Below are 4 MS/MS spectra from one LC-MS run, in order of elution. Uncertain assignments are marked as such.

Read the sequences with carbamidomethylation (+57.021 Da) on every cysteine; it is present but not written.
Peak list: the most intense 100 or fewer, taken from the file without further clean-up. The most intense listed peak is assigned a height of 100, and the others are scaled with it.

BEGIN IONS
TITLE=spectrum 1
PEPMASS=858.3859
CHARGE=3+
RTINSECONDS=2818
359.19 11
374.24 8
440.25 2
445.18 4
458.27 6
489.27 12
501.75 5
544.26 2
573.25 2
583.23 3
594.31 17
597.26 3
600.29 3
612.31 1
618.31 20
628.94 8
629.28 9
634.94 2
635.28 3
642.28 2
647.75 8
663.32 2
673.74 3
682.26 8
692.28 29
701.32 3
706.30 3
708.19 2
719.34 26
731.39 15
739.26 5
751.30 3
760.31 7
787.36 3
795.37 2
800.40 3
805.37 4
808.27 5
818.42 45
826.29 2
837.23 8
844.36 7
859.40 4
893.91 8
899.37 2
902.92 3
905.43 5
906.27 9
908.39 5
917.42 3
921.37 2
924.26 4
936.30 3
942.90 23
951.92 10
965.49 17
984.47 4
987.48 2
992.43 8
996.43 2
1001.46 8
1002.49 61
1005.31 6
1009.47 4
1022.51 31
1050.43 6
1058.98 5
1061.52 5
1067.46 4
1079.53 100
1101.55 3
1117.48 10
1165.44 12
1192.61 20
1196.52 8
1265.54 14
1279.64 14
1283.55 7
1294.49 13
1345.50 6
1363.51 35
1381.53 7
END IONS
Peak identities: {"374.24": "y3 +VQK", "489.27": "y4 +D", "618.31": "y5 +E", "731.39": "y6 +I", "818.42": "y7 +S", "965.49": "y8 +F", "1022.51": "y9 +G", "1079.53": "y10 +G", "1192.61": "y11 +L", "1279.64": "y12 +S", "359.19": "b4", "458.27": "b5 +V", "1165.44": "b11", "583.23": "b11++", "1294.49": "b12 +E", "647.75": "b12++", "1381.53": "b13 +S", "600.29": "y5-H2O", "800.40": "y7-H2O", "1061.52": "y10-H2O", "1009.47": "y19-H3PO4++", "1058.98": "y20-H3PO4++", "440.25": "b5-H2O", "1067.46": "b11-H3PO4", "1196.52": "b12-H3PO4", "1283.55": "b13-H3PO4", "1363.51": "b13-H2O", "642.28": "b13-H3PO4++", "682.26": "b13-H2O++"}
Peptide call: SSALVS(+79.97)SHSDNESLGGFSIEDVQK
Estimated confidence: 0.40
Runners-up: SSALVSS(+79.97)HSDNESLGGFSIEDVQK - 0.30; SSALVSSHS(+79.97)DNESLGGFSIEDVQK - 0.25
Same sequence; the site is what is uncertain.
Protein's organism: Homo sapiens

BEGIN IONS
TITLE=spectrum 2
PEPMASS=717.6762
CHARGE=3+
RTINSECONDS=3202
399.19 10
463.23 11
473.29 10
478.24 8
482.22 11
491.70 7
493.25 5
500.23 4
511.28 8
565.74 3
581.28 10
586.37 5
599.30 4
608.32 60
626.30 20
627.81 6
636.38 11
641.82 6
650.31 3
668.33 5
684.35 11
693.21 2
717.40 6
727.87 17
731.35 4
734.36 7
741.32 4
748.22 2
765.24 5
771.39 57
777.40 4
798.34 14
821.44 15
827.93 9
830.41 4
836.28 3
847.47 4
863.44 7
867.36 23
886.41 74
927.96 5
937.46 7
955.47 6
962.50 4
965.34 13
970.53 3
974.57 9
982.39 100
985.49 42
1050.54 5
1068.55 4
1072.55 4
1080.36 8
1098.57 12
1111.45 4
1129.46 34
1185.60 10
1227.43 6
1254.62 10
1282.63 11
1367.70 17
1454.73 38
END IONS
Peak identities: {"511.28": "y4", "608.32": "y5 +P", "771.39": "y6 +Y", "886.41": "y7 +D", "985.49": "y8 +V", "493.25": "y8++", "1098.57": "y9 +L", "1185.60": "y10 +S", "399.19": "b4", "500.23": "b5 +T", "599.30": "b6 +V", "1254.62": "y11-H3PO4", "627.81": "y11-H3PO4++", "1367.70": "y12-H3PO4", "684.35": "y12-H3PO4++", "1454.73": "y13-H3PO4", "727.87": "y13-H3PO4++", "777.40": "y14-H3PO4++", "827.93": "y15-H3PO4++", "863.44": "y16-H3PO4++", "927.96": "y17-H3PO4++", "482.22": "b5-H2O", "581.28": "b6-H2O", "668.33": "b7-H2O", "955.47": "b10-H3PO4", "1068.55": "b11-H3PO4"}
Peptide call: PTEATVSLS(+79.97)SLVDYPHQAR
Estimated confidence: 0.98
Runners-up: none close
Modified residues: phosphorylation on S9; Error: +1.0 ppm; Protein's organism: Homo sapiens

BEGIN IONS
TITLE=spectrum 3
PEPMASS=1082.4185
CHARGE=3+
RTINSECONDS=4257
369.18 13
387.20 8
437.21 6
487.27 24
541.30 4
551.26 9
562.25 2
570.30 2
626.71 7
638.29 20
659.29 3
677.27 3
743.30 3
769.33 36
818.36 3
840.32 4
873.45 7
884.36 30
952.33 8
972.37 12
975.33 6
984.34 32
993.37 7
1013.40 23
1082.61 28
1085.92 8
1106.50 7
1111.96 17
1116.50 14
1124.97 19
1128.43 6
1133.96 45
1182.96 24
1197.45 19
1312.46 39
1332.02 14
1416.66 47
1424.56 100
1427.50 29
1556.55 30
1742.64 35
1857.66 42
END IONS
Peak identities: {"437.21": "y3 +FDR", "551.26": "y4 +N", "638.29": "y5 +S", "769.33": "y6 +M", "884.36": "y7 +D", "1013.40": "y8 +E", "1128.43": "y9 +D", "387.20": "b3 +WLS", "1197.45": "y10-H3PO4", "1312.46": "y11-H3PO4", "1427.50": "y12-H3PO4", "1556.55": "y13-H3PO4", "1742.64": "y14-H3PO4", "1857.66": "y15-H3PO4", "993.37": "y16-H3PO4++", "1424.56": "y23-H3PO4++"}
Peptide call: WLSVDFNNWKDWEDDS(+79.97)DEDMSNFDR
Estimated confidence: 0.99
Runners-up: none close
Modified residues: phosphorylation on S16; Error: -1.8 ppm; Protein's organism: Homo sapiens

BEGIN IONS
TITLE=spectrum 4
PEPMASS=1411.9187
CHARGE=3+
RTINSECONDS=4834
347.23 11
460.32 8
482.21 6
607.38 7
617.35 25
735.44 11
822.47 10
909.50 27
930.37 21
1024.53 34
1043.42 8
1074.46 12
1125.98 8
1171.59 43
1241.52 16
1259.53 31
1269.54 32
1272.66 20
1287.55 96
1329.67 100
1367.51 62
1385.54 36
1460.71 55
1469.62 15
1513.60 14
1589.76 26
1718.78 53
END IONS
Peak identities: {"347.23": "y3 +SLK", "607.38": "y5 +FL", "735.44": "y7 +GA", "822.47": "y8 +S", "909.50": "y9 +S", "1024.53": "y10 +D", "1171.59": "y11 +F", "1272.66": "y12 +T", "1329.67": "y13 +G", "1460.71": "y14 +M", "1589.76": "y15 +E", "1718.78": "y16 +E", "1385.54": "b13", "1287.55": "b13-H3PO4", "1367.51": "b13-H2O", "930.37": "b17-H3PO4++"}
Peptide call: SGSGS(+79.97)IDDDRDSLPEWCLEDAEEEMGTFDSSGAFLSLK isolated at M+1
Estimated confidence: 0.40
Runners-up: SGS(+79.97)GSIDDDRDSLPEWCLEDAEEEMGTFDSSGAFLSLK isolated at M+1 - 0.30; S(+79.97)GSGSIDDDRDSLPEWCLEDAEEEMGTFDSSGAFLSLK isolated at M+1 - 0.15
Same sequence; the site is what is uncertain.
Protein's organism: Homo sapiens

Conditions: This one is from Homo sapiens. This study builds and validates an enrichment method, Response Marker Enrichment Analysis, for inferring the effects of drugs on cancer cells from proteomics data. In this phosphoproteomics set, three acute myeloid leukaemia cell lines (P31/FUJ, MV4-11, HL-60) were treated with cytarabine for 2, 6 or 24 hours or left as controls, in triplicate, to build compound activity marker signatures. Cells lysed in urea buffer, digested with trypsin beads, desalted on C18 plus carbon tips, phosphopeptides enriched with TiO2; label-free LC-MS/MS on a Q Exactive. Sample details: strain: P31/FUJ; material: acute myeloid leukaemia cell line cells; health: acute myeloid leukaemia; treatment: cytarabine; dose: 2 µM; time: 24 h; extract: phosphopeptide enrichment (TiO2). Digestion enzyme: trypsin. Source instrument: Q Exactive.